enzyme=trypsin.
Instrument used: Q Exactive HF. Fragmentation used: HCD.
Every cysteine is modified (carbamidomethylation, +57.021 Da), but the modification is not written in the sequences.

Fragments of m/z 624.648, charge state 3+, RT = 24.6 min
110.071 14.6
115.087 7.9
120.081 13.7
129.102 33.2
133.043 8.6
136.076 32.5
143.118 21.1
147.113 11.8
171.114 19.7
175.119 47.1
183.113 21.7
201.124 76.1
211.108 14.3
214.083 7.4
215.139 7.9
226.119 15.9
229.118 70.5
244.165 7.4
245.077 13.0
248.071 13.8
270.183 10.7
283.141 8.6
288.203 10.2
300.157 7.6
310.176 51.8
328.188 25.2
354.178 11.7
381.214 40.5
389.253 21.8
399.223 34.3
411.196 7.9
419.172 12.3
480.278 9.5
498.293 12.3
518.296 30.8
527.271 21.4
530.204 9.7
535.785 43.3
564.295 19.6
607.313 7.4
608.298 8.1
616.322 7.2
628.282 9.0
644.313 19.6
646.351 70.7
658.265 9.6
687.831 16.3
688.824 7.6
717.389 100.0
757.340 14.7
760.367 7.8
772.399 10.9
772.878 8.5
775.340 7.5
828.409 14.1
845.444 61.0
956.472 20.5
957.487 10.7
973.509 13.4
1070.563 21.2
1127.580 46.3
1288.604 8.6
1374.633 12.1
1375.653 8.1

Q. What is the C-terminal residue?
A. Arginine, R.

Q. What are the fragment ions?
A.
133.043 imm. C(cam)
143.118 internal-VA-CO
171.114 internal-VA
175.119 y1
201.124 a2
211.108 b2-H2O
215.139 internal-TI
226.119 internal-PQ
229.118 b2
248.071 internal-SC
270.183 internal-VVA
283.141 internal-GPQ
288.203 y2
310.176 b3-H2O
328.188 b3
354.178 internal-PQQ
381.214 b4-H2O
389.253 y3
399.223 b4
411.196 internal-GPQQ
480.278 b5-H2O
498.293 b5
518.296 y4
527.271 y9-NH3^2+
535.785 y9^2+
564.295 y10^2+
644.313 y11^2+
646.351 y5
687.831 y12^2+
717.389 y6
772.878 y14^2+
845.444 y7
956.472 y8-NH3
973.509 y8
1070.563 y9
1127.580 y10
1374.633 y12

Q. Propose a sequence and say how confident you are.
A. EVVAVSCGPQQAQETIR
Chance of being right: 0.99

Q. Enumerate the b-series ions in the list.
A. b2, b3, b4 and b5.

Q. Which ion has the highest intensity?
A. m/z 717.389 represents y6, namely the last 6 residues (AQETIR), charge 1+.

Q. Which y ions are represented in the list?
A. y1, y2, y3, y4, y5, y6, y7, y8, y9, y10, y11, y12 and y14.

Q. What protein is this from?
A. Electron transfer flavoprotein subunit beta (etfb, A0A2U9AX42), residues 59 to 75; the same sequence is also encoded elsewhere (other genes: 1).